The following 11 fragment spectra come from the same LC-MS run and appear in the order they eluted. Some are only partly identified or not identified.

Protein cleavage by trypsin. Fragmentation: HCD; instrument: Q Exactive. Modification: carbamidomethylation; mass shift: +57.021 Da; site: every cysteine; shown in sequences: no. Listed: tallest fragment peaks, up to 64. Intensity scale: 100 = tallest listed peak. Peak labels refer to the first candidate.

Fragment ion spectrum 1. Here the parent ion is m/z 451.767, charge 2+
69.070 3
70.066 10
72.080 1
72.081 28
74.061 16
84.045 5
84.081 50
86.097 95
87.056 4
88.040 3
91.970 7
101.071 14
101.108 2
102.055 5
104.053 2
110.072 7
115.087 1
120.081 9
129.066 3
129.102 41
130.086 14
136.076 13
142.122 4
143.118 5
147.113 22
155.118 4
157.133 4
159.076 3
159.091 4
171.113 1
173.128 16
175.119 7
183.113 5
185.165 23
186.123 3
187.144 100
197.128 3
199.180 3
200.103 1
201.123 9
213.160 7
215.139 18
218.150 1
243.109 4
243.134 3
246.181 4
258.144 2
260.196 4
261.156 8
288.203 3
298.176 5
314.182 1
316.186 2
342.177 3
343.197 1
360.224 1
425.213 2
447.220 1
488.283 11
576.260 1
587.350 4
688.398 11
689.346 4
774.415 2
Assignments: y1 147.113, y2 246.181, y3 360.224, y5 587.350, y6 688.398, b2 215.139, b3 316.186, y1-H2O 129.102, y1-NH3 130.086, y3-NH3 343.197, b2-H2O 197.128, b3-H2O 298.176, a1 74.061, a2 187.144, int. INN 342.177, imm(V) 72.081, imm(K-NH3) 84.081, imm(L/I) 86.097, imm(N) 87.056, imm(K) 101.108
What it could be:
1. TITINNVK (moderate, 65%)
2. none of these (very weak, 35%)

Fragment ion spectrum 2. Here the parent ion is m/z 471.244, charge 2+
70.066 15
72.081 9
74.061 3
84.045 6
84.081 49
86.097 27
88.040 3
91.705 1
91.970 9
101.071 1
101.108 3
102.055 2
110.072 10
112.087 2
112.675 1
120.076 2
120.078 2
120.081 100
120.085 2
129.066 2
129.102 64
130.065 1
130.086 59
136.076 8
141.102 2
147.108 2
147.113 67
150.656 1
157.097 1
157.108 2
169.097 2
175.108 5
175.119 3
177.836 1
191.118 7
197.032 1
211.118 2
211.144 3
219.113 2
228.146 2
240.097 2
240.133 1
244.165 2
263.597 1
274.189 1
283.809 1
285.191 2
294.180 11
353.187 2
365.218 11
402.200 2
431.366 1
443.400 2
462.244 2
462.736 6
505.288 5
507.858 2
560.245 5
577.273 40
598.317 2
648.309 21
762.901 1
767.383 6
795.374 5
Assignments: y1 147.113, y2 294.180, y3 365.218, b2 228.146, b4 462.244, b5 577.273, b6 648.309, b7 795.374, y1-H2O 129.102, y1-NH3 130.086, b2-NH3 211.118, b5-NH3 560.245, a7 767.383, prec-NH3²⁺ 462.736, int. AF-CO 191.118, int. AF 219.113, imm(K-NH3) 84.081, imm(D) 88.040, imm(K) 101.108, imm(R-NH3) 112.087, imm(F) 120.081
What it could be:
1. RAFSDAFK (moderate, 75%)
2. none of these (very weak, 25%)

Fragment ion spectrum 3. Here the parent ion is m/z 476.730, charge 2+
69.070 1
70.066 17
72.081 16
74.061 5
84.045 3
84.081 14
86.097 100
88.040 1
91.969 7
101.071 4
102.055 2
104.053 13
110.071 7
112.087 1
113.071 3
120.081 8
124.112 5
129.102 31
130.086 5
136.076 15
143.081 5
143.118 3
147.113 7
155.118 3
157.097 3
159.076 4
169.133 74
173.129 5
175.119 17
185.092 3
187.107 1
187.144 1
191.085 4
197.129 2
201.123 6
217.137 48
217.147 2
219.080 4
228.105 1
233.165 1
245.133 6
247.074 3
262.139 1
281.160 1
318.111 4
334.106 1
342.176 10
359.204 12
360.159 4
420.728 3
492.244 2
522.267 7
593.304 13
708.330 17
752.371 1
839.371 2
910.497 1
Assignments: y1 175.119, y3 359.204, y4 522.267, y5 593.304, y6 708.330, y7 839.371, b2 245.133, b3 360.159, y3-NH3 342.176, a2 217.137, int. PS-CO 157.097, int. PS 185.092, int. MD-CO 219.080, int. MD 247.074, int. MDA 318.111, imm(P) 70.066, imm(L/I) 86.097, imm(D) 88.040, imm(M) 104.053, imm(R-NH3) 112.087, imm(Y) 136.076
What it could be:
1. LMDAYPSR (strong, 90%)
Monoisotopic mass: 951.4484 Da; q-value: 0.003

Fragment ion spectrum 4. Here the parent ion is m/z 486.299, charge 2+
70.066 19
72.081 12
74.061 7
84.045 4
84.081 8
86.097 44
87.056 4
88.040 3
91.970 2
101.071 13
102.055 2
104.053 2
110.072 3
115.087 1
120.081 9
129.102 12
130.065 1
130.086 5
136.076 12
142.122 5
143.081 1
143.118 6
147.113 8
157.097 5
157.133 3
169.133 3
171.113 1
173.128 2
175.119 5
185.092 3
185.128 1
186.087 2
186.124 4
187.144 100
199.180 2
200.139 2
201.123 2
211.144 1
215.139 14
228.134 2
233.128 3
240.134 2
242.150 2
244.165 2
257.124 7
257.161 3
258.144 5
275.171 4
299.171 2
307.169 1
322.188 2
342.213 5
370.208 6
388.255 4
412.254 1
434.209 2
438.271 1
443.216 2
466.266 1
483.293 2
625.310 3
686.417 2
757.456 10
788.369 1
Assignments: y1 147.113, y2 275.171, y3 388.255, y6 757.456, b2 215.139, y1-H2O 129.102, y1-NH3 130.086, y2-H2O 257.161, y2-NH3 258.144, b4-H2O 438.271, a1 74.061, a2 187.144, int. LQ 242.150, int. QQ 257.124, int. LQQ 370.208, int. LLQQ 483.293, imm(Q-NH3) 84.045, imm(K-NH3) 84.081, imm(L/I) 86.097, imm(Q) 101.071
What it could be:
1. TLLQQLQK (weak, 50%)
2. none of these (weak, 50%)

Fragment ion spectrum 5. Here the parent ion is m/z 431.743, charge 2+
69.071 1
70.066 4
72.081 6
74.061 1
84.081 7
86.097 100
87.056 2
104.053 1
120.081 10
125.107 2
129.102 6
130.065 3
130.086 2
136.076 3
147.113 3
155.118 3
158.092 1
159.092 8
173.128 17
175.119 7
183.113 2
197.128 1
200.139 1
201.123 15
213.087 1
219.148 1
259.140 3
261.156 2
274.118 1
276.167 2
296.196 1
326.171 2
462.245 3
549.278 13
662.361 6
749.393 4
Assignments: y1 175.119, y2 276.167, y3 462.245, y4 549.278, y5 662.361, y6 749.393, b2 201.123, y1-NH3 158.092, y2-NH3 259.140, b2-H2O 183.113, b3-H2O 296.196, a2 173.128, int. SW 274.118, imm(T) 74.061, imm(L/I) 86.097, imm(W) 159.092
What it could be:
1. LSISWTR (strong, 95%)
Monoisotopic mass: 861.4709 Da; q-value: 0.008

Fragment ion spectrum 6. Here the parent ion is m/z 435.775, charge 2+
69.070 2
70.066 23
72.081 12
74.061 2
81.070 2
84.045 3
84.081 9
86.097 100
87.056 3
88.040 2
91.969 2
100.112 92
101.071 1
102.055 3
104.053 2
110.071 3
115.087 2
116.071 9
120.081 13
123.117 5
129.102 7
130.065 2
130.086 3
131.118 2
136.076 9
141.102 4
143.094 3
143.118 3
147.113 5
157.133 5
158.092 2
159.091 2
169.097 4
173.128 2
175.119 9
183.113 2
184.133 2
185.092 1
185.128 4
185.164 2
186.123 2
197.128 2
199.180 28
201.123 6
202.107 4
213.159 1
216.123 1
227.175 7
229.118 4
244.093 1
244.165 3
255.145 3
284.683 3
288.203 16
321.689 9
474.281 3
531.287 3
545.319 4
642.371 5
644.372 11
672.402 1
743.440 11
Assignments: no ion series assigned
What it could be: no reliable match

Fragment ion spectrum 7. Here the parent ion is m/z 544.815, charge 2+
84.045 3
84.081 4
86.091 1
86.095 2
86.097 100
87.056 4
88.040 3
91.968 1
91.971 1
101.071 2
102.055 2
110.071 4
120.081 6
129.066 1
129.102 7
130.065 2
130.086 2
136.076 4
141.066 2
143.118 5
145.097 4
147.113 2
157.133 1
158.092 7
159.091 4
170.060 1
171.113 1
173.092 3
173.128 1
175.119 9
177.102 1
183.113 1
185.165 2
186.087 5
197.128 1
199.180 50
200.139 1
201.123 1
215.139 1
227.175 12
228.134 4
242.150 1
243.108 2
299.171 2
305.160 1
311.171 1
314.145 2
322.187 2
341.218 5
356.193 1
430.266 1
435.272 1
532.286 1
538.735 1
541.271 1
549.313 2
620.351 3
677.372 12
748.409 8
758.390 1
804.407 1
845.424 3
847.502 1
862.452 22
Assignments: y1 175.119, y2 322.187, y4 549.313, y5 677.372, y6 748.409, b2 242.150, b3 341.218, y1-NH3 158.092, y2-NH3 305.160, y4-NH3 532.286, int. VA-CO 143.118, int. VA 171.113, int. QV-CO 200.139, int. QV 228.134, int. QVA 299.171, int. QLN 356.193, imm(Q-NH3) 84.045, imm(L/I) 86.097, imm(N) 87.056, imm(Q) 101.071, imm(F) 120.081
What it could be:
1. IQVAQLNFR (moderate, 80%)
2. none of these (very weak, 20%)

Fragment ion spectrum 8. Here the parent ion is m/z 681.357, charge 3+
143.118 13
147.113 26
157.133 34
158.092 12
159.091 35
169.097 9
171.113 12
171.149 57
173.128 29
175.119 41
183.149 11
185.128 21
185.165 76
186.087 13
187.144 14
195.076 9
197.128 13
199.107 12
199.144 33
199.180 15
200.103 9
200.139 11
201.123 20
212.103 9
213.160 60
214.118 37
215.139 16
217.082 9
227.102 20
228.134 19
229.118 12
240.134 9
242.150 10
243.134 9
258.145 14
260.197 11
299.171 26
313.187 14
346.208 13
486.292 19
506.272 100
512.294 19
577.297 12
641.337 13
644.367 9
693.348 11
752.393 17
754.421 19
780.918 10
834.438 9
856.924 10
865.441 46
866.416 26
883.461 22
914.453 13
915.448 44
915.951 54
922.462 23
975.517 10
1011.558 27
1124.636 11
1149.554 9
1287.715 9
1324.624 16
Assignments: no ion series assigned
What it could be: no peptide assigned

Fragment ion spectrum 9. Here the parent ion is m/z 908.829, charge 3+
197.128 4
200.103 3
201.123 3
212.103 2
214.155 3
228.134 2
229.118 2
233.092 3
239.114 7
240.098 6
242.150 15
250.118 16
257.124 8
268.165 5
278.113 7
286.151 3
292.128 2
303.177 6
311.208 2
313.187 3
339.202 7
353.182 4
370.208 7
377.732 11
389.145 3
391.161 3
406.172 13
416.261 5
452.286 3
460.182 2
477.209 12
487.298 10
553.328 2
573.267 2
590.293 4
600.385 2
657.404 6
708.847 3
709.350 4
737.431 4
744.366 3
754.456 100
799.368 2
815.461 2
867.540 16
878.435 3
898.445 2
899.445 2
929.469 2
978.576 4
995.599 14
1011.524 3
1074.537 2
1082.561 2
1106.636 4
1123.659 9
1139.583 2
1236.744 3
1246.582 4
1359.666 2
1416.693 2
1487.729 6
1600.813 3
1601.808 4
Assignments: no ion series assigned
What it could be: no peptide assigned

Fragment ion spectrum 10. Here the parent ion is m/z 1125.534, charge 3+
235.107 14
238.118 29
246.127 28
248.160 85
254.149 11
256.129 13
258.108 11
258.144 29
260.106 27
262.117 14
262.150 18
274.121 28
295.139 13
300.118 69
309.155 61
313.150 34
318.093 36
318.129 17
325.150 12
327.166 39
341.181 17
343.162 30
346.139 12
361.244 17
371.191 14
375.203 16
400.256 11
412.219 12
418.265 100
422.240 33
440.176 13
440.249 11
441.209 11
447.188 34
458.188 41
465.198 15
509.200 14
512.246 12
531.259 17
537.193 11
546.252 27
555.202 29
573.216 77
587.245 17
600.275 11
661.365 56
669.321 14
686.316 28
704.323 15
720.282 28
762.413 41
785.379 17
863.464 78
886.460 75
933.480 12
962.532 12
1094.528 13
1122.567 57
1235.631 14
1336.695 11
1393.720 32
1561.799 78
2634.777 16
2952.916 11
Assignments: y2 248.160, y3 361.244, y4 418.265, y6 661.365, y7 762.413, y8 863.464, y9 962.532, y10 1122.567, y11 1235.631, y12 1336.695, y13 1393.720, y15 1561.799, b2 235.107, b4 465.198, b10 1094.528, y4-H2O 400.256, b3-H2O 346.139, b4-H2O 447.188, b5-H2O 546.252, b7-H2O 704.323, int. PSA-H2O 238.118, int. CL-CO 246.127, int. PSA 256.129, int. VSA 258.144, int. VC 260.106, int. CL 274.121, int. SET-H2O 300.118, int. SDD 318.093, int. SET 318.129, int. PAGT 327.166, int. PSAS 343.162, int. PAGTL 440.249, int. PSASD 458.188, int. PSASDD 573.216
What it could be:
1. FSETVSAVCLPSASDDFPAGTLCVTTGWGLTK (strong, 90%)
Monoisotopic mass: 3373.5846 Da; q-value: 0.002

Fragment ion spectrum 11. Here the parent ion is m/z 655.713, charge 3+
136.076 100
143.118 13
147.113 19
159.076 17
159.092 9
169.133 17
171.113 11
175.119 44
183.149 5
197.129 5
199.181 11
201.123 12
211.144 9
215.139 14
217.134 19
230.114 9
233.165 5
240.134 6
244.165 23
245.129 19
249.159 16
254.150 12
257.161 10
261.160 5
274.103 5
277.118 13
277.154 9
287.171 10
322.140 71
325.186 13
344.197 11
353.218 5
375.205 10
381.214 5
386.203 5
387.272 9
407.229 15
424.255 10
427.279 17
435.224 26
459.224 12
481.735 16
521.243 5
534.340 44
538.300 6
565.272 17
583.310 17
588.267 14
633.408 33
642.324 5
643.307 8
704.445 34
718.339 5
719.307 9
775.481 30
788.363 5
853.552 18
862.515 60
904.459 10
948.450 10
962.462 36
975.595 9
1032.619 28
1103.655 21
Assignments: y1 175.119, y3 387.272, y4 534.340, y5 633.408, y6 704.445, y7 775.481, y8 862.515, y9 975.595, y10 1032.619, y11 1103.655, b2 159.076, b3 322.140, b4 435.224, y2-NH3 257.161, a4 407.229, int. IG-CO 143.118, int. IG 171.113, int. LS 201.123, int. SAA 230.114, int. FL-CO 233.165, int. YI-CO 249.159, int. FL 261.160, int. YI 277.154, imm(Y) 136.076
What it could be:
1. SAYIIGSGLAGLSAAVFLVR (very strong, 99%)
Monoisotopic mass: 1964.1095 Da; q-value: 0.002